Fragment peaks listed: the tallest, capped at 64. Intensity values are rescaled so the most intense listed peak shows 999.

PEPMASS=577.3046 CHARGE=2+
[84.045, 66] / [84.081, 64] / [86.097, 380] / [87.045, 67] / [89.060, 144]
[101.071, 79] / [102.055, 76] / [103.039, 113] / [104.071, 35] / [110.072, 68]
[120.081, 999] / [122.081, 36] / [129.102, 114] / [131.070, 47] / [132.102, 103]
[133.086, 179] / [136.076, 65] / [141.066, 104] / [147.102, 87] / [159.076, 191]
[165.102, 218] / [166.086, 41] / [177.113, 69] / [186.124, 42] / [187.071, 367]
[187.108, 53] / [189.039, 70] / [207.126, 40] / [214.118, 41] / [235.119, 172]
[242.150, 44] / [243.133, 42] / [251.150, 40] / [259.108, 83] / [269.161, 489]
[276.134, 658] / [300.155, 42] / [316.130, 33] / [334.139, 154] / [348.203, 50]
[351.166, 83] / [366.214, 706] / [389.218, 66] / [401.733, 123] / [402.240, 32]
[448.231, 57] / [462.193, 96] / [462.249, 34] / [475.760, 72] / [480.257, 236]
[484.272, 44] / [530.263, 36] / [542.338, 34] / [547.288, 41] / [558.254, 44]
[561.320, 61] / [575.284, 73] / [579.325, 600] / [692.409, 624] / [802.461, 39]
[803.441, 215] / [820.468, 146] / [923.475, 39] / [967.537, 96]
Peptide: GEFQIVNPHL 0.99
Elemental formula: C53H80N14O15; Theoretical neutral mass: 1152.5928 Da; Precursor mass error: +1.6 ppm; Matched intensity: 76%; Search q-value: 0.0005; Organism: Homo sapiens; Observed mass: 1152.595 Da; Order not fixed by the main ion series: G1-E2
Assigned peaks: 84.045 -> E-H2O immonium; 86.097 -> L/I immonium; 101.071 -> Q immonium; 102.055 -> E immonium; 110.072 -> H immonium; 120.081 -> F immonium; 132.102 -> y1; 159.076 -> a2; 186.124 -> int VN-CO; 187.071 -> b2; 207.126 -> int PH-CO; 214.118 -> int VN; 235.119 -> int PH; 242.150 -> int QI; 251.150 -> y2-H2O; 269.161 -> y2; 276.134 -> int FQ; 316.130 -> b3-H2O; 334.139 -> b3; 348.203 -> y3-H2O; 366.214 -> y3; 389.218 -> int FQI; 448.231 -> int VNPH; 462.249 -> y4-H2O; 475.760 -> y8-NH3++; 480.257 -> y4; 484.272 -> y8++; 547.288 -> a5; 558.254 -> b5-NH3; 575.284 -> b5; 579.325 -> y5; 692.409 -> y6; 803.441 -> y7-NH3; 820.468 -> y7; 967.537 -> y8

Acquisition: Derived from Homo sapiens. The sample: strain: HMy2.C1R transfected with HLA-B*40:02; material: B lymphoblastoid cells; extract: HLA class I-bound peptides (W6/32 immunoaffinity, acid elution). Which protease was used? None; the peptides were measured undigested. Instrument: Q Exactive (fragmentation by HCD).